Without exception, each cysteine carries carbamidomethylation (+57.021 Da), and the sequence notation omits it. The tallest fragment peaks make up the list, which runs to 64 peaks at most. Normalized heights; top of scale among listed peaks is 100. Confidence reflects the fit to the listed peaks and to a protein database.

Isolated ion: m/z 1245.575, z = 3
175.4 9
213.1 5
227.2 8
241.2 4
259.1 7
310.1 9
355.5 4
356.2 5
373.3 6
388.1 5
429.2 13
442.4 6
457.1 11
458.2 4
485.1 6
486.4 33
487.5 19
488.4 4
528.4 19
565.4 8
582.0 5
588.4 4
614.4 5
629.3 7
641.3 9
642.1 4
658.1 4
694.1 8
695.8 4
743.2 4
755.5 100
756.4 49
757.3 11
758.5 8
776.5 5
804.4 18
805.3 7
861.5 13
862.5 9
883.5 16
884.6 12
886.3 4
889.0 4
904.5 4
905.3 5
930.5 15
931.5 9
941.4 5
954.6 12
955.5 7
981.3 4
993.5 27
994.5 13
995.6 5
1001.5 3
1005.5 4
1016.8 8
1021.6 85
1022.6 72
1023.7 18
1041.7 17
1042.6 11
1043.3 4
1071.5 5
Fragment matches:
  755.5 y7
  1021.6 b8
  756.4 y7 iso1
  486.4 y4
  993.5 a8
  528.4 b4
  804.4 b6
  1041.7 y10
  883.5 y8
  861.5 b7
  954.6 y9
  1042.6 y10 iso1
  175.4 y1
  641.3 b5
  862.5 b7 iso1
  694.1 y13²⁺
  1016.8 y18²⁺
  805.3 b6 iso1
  955.5 y9 iso1
  442.4 y8²⁺
  373.3 y3
  356.2 y3-NH3
Best candidate: REIELYGCPPDFPEEEEEEEESSAKPGDIVVR
How sure: 99%
PTMs: only the fixed ones; Monoisotopic mass: 3733.6941 Da; Matched intensity: 57%; Bond coverage: 14 of 31; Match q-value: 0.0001; Source protein: Leucine--tRNA ligase, cytoplasmic (Lars1, Q8BMJ2); Location: 108-139; Taxon: Mus musculus; Precursor neutral mass: 3733.703 Da; Order not fixed by the main ion series: R1-E4, P9-E14, E20-S22, P26-D28

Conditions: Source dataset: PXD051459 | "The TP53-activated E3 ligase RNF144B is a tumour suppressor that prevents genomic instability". Biological source: Mus musculus. Conditions of this sample: material: oncogene-expressing (E1A, HRas G12V) mouse embryonic fibroblasts; genotype: Rnf144b knockdown (shRNA); medium: DMEM with 10% FBS. The sample was digested using trypsin. Setup: Orbitrap Eclipse, HCD. Expect fragment mass errors of up to 0.5 m/z.